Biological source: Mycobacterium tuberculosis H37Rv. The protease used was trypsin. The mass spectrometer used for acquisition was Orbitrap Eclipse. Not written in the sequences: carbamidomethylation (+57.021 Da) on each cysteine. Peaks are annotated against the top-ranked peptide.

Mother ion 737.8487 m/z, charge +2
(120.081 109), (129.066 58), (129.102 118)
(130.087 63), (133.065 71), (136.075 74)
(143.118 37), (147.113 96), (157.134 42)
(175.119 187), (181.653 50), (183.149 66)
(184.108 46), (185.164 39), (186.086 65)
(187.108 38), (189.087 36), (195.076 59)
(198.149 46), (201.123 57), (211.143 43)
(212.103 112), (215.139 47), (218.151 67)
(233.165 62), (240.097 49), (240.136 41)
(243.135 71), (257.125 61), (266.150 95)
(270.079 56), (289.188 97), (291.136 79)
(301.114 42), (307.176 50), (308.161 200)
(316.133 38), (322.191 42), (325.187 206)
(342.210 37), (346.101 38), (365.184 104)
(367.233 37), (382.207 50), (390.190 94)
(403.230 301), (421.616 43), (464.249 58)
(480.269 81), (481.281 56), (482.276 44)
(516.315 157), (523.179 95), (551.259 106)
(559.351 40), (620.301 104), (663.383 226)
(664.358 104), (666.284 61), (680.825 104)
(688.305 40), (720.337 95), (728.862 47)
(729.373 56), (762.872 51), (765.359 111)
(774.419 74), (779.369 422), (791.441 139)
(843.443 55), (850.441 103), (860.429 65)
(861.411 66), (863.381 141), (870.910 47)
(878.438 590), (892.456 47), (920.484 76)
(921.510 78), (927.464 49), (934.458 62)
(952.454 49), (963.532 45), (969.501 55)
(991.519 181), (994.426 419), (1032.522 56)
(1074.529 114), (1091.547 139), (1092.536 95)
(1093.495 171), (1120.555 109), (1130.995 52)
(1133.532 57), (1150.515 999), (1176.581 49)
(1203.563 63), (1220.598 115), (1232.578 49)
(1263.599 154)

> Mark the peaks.
y1 = 175.119, y4 = 620.301, y6 = 863.381, y7 = 994.426, y8 = 1093.495, y9 = 1150.515, y10 = 1263.599, y11²⁺ = 680.825, b2 = 212.103, b3 = 325.187, b4 = 382.207, b5 = 481.281, b2-NH3 = 195.076, b3-H2O = 307.176, b3-NH3 = 308.161, b4-NH3 = 365.184, b5-NH3 = 464.249, a2 = 184.108, PIGV internal = 367.233

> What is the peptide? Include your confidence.
NPIGVMNECWVR
Probability correct: 99%
Alternative assignments: none close
Likely interfering peptide: LGEHNIDVLEGNEQFINAAK [z=3] - y1 = 147.113, y2 = 218.151, y3 = 289.188, y4 = 403.230, y5 = 516.315, b5 = 551.259, y6 = 663.383, b7 = 779.369, y7 = 791.441, b8 = 878.438, y8 = 920.484, b9 = 991.519, y10 = 1091.547, y11 = 1220.598